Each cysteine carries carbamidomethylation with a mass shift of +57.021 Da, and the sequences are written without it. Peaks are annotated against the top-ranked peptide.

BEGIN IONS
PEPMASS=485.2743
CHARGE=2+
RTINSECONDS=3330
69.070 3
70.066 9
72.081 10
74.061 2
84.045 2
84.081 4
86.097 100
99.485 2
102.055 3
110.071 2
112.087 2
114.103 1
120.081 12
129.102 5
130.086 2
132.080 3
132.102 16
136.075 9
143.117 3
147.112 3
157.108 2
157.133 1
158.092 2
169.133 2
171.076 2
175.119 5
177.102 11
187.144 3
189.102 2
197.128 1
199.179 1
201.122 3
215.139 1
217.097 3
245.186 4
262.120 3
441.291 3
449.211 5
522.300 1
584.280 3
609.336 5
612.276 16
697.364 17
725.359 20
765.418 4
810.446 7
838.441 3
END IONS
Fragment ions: 132.102 y1 +I | 245.186 y2 +I | 449.211 b3 +RYE | 612.276 b4 +Y | 725.359 b5 +L | 838.441 b6 +I | 584.280 a4 | 697.364 a5 | 810.446 a6 | 84.045 immonium E-H2O | 86.097 immonium L/I | 102.055 immonium E | 112.087 immonium R-NH3 | 136.075 immonium Y
Ranked matches:
1. RYEYLII 0.95
Chemical formula: C47H72N10O12 | Error: +1.0 ppm | Matched intensity: 64% | Observed mass: 968.534 Da

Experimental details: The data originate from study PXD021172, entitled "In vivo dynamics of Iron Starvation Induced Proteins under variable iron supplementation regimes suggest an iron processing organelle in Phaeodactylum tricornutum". The origin of the sample is Phaeodactylum tricornutum. Conditions of this sample: material: cells. Protein cleavage by trypsin. The spectra were recorded on Q Exactive Plus.